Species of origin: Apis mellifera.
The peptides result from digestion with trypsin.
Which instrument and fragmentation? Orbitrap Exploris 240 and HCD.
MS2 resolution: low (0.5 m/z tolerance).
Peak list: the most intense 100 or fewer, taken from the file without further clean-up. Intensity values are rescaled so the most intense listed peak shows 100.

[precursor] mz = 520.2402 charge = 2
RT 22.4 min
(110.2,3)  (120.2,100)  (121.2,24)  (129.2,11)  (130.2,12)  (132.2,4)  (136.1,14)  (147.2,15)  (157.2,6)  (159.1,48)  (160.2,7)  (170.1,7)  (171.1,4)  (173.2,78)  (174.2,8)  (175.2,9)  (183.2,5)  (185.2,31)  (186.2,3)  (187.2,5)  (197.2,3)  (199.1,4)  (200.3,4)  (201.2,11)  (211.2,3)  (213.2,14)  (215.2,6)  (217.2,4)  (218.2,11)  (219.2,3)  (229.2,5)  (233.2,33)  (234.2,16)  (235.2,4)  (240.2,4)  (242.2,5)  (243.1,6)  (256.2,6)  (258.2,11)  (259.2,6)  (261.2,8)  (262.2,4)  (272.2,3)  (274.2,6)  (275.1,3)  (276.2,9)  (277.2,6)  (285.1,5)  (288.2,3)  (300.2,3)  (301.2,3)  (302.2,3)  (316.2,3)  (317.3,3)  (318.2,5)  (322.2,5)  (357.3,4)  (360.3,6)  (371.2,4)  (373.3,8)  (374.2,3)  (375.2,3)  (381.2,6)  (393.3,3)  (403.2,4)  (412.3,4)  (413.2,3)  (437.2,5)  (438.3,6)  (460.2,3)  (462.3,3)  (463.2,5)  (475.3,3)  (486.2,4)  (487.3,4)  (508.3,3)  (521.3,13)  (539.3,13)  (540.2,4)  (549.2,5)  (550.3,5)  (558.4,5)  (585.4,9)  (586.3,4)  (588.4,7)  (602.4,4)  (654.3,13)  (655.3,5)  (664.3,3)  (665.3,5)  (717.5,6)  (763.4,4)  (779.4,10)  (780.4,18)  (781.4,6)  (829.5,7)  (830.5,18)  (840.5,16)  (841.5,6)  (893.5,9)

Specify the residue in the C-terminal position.
K, lysine.

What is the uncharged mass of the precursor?
1038.466 Da, which is the difference m/z − 1.00728 multiplied by 2.

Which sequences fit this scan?
FLDDSWEK 99%

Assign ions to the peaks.
129.2	y1-H2O
130.2	y1-NH3
147.2	y1
159.1	Imm-W
233.2	a2
243.1	b2-H2O
258.2	y2-H2O
261.2	b2
276.2	y2
462.3	y3
549.2	y4
664.3	y5
779.4	y6
893.5	b7

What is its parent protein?
Calreticulin (409165, A0A7M7GLV6), residues 26 to 33.

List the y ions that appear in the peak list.
y1, y2, y3, y4, y5 and y6.